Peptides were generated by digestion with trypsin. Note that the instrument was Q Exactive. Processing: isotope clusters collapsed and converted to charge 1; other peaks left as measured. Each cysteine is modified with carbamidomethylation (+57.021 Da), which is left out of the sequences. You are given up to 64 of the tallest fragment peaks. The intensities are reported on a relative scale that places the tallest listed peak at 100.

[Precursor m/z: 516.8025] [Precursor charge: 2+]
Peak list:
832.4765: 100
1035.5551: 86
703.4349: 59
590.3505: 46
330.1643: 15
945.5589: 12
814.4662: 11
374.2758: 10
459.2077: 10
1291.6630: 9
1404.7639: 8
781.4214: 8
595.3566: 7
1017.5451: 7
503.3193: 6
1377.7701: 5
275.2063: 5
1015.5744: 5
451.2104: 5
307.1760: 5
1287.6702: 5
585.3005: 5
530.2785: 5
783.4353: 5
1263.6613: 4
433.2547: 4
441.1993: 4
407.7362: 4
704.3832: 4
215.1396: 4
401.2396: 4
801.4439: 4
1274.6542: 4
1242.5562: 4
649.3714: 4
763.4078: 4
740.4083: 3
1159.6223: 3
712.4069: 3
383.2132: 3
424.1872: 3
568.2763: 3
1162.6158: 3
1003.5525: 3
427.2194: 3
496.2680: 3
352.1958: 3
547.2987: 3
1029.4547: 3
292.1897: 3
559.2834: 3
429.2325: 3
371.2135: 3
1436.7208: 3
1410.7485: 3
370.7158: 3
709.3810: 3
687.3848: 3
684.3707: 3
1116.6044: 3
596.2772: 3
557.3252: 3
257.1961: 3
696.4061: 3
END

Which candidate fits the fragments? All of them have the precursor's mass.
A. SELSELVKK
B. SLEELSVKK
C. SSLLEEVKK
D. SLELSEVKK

Which one? D, SLELSEVKK. Series b and y, matched ions: 5 for A, 7 for B, 6 for C and 9 for D.

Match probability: 99%
Fragment assignments: y(2)-H2O = 257.1961; y(2) = 275.2063; b(3) = 330.1643; y(3) = 374.2758; y(7)-H2O^2 = 407.7362; internal-LSEV = 429.2325; internal-ELSE = 459.2077; y(4) = 503.3193; b(5) = 530.2785; y(5) = 590.3505; y(6) = 703.4349; y(7)-H2O = 814.4662; y(7) = 832.4765; y(8) = 945.5589